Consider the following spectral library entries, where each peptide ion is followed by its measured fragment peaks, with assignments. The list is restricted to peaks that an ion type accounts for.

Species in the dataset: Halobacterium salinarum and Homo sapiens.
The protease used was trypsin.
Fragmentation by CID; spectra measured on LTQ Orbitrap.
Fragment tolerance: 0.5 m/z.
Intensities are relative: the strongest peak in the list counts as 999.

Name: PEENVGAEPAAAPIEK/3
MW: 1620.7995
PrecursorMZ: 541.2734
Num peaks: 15
356.1 96 b3
398.7 999 y8(2+)
413.5 124 b8(2+)
463.2 74 y9(2+)
486.2 128 y4
497.6 170 b10(2+)
527.2 133 y11(2+)
557.2 192 y5
568.6 305 b12(2+)
626.2 66 b6
628.4 79 y6
697.2 169 b7
699.4 96 y7
796.3 277 y8
826.2 409 b8
Certainty: confident, 99%